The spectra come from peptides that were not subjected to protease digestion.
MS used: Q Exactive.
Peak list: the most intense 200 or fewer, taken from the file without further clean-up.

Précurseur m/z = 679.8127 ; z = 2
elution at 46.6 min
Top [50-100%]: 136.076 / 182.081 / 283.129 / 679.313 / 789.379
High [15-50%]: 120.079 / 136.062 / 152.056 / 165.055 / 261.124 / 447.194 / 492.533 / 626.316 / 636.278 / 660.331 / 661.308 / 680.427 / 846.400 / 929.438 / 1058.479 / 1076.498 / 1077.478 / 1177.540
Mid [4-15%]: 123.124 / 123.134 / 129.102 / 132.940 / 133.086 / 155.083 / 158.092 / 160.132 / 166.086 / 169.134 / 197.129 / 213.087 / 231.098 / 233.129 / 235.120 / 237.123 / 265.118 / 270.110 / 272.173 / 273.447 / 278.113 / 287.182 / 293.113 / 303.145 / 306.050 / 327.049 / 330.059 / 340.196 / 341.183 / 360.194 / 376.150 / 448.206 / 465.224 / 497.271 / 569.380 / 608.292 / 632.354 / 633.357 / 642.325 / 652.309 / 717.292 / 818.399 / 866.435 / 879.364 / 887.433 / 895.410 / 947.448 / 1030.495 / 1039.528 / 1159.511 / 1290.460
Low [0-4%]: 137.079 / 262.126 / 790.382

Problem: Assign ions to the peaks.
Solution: 182.081 y1; 283.129 y2; 261.124 b2; 360.194 b3; 660.331 b7; 789.379 b8; 846.400 b9; 947.448 b10; 1076.498 b11; 1177.540 b12; 265.118 y2-H2O; 642.325 b7-H2O; 929.438 b10-H2O; 1058.479 b11-H2O; 233.129 a2; 169.134 internal-PV-CO; 197.129 internal-PV; 213.087 internal-TE-H2O; 231.098 internal-TE; 341.183 internal-PVGS; 497.271 internal-PVGSGV; 136.076 Y immonium; 137.079 Y immonium 13C; 262.126 b2 13C; 790.382 b8 13C

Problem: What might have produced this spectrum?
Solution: YPVGSGVEGTETY (confidence 85%) / PYVGSGVEGTETY (confidence 15%)
The peaks leave doubt about the order of one residue pair.

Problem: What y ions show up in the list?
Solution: y1 and y2.